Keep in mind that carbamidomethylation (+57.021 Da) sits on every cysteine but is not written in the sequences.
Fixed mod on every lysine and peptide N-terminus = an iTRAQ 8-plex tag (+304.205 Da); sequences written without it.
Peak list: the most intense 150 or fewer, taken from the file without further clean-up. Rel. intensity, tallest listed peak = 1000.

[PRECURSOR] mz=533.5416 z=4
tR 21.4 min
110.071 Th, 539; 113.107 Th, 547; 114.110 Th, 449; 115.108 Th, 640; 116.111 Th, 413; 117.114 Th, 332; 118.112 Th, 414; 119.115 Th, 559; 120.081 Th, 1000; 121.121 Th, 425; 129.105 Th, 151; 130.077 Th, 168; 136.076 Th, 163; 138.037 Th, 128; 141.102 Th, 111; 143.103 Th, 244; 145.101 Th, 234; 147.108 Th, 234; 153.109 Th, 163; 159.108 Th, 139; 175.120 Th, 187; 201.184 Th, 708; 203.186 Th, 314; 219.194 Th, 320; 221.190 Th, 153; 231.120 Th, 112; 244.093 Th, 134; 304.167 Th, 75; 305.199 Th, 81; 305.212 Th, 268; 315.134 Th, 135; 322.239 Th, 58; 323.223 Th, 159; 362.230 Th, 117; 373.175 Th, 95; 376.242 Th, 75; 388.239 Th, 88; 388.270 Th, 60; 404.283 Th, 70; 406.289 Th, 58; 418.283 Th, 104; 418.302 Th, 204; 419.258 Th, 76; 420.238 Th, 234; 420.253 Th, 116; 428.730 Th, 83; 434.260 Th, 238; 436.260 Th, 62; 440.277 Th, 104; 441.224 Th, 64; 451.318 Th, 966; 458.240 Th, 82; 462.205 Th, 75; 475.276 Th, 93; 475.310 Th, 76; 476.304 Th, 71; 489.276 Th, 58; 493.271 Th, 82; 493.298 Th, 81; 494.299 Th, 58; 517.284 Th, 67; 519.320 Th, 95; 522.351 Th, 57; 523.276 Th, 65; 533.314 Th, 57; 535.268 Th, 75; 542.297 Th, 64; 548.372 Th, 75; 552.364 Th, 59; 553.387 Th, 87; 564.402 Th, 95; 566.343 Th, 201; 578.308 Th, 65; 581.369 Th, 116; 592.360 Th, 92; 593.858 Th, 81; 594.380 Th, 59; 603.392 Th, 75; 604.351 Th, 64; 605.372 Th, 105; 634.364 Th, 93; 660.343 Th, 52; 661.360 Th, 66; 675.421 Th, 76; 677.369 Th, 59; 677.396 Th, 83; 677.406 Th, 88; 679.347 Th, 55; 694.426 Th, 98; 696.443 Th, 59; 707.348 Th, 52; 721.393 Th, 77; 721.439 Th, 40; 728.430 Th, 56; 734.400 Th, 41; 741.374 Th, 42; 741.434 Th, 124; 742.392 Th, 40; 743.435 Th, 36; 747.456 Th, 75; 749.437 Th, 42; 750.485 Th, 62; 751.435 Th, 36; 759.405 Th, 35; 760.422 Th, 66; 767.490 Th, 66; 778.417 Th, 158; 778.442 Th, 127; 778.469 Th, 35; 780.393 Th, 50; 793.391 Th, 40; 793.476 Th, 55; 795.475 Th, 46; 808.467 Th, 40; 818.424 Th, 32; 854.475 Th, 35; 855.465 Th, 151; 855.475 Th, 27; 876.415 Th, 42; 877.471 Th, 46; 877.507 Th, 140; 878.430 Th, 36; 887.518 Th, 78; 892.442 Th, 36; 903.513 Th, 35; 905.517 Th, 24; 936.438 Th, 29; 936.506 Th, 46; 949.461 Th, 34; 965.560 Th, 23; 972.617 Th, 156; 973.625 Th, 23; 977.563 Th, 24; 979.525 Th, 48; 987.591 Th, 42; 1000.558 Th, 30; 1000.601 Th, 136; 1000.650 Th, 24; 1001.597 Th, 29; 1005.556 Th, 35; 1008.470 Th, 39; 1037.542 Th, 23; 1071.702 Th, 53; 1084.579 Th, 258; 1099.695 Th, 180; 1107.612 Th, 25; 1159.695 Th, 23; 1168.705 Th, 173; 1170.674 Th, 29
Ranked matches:
- TSVEGVFAAGDVQDK 99%
Calculated mass: 2130.1418 Da; Precursor error: -2.1 ppm; Share of listed intensity explained: 32%; Backbone bonds with an ion: 9 of 14; Source protein: Thioredoxin reductase (Ahy_Scaffold1g107240, A0A444WV29); Residues: 322-336; Taxon: Arachis hypogaea; Order not fixed by the main ion series: T1-S2, A8-D11, V12-Q13
Labelled peaks: {"113.11": "reporter ion", "114.11": "reporter ion", "115.11": "reporter ion", "116.11": "reporter ion", "117.11": "reporter ion", "118.11": "reporter ion", "119.12": "reporter ion", "121.12": "reporter ion", "305.21": "cleaved tag", "388.24": "y4-H2O^2", "451.32": "y1", "475.28": "b2-H2O", "493.30": "b2", "566.34": "y2", "592.36": "b3", "677.37": "y10^2", "721.39": "b4", "760.42": "b5-H2O", "778.42": "b5", "793.48": "y4", "877.51": "b6", "1107.61": "y8"}

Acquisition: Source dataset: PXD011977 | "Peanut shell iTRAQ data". The biological source of the sample is Arachis hypogaea. The protein sample was treated with trypsin for digestion. Spectra from TripleTOF 5600.